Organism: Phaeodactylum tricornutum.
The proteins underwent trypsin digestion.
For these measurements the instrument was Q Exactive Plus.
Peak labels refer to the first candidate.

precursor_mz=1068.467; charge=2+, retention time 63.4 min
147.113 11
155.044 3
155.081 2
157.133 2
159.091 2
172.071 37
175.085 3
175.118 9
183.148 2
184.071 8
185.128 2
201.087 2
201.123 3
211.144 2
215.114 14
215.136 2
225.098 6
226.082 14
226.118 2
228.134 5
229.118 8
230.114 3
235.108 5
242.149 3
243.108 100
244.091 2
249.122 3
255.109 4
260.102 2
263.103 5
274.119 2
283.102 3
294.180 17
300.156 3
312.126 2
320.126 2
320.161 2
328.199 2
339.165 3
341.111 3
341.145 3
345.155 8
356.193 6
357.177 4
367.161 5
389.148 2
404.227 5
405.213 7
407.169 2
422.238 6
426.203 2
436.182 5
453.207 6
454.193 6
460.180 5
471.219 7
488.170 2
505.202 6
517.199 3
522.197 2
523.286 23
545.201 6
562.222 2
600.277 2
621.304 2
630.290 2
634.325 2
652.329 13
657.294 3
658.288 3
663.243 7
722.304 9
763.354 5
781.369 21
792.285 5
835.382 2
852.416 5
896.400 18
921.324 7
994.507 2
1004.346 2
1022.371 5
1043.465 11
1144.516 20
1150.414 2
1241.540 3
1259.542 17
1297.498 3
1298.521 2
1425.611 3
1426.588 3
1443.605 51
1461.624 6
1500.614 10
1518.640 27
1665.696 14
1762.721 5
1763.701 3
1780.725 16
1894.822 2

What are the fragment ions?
{"y1": 147.11, "y2": 294.18, "y3": 422.24, "y4": 523.29, "y5": 652.33, "y6": 781.37, "y7": 896.40, "y8": 1043.47, "y9": 1144.52, "y10": 1259.54, "y11": 1461.62, "y12": 1518.64, "y13": 1665.70, "y14": 1780.73, "b2": 172.07, "b3": 243.11, "b4": 356.19, "b5": 471.22, "y3-H2O": 404.23, "y3-NH3": 405.21, "y5-H2O": 634.33, "y6-H2O": 763.35, "y10-H2O": 1241.54, "y11-H2O": 1443.61, "y11-H2O 2+": 722.30, "y12-H2O": 1500.61, "y14-H2O": 1762.72, "y14-NH3": 1763.70, "b2-NH3": 155.04, "b3-H2O": 225.10, "b3-NH3": 226.08, "b4-NH3": 339.17, "b5-H2O": 453.21, "b5-NH3": 454.19, "b6-H2O": 600.28, "b7-H2O": 657.29, "b7-NH3": 658.29, "a3": 215.11, "a4": 328.20, "int. AI-CO": 157.13, "int. AI": 185.13, "int. ID-CO": 201.12, "int. ID": 229.12, "int. TQ": 230.11, "int. DF-CO": 235.11, "int. GAI": 242.15, "int. TF": 249.12, "int. GW[Oxidation]": 260.10, "int. DF": 263.10, "int. AID": 300.16, "int. GAID": 357.18, "int. FGW[Oxidation]": 407.17, "int. DFGW[Oxidation]": 522.20, "imm. W": 159.09}

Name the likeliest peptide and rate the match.
#1 NGAIDFGW[Oxidation]DTFDEETQFK, probable, 90%

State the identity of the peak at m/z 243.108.
m/z 243.108 is b3: the first 3 residues (NGA), charge 1+.

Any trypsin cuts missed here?
No site was missed.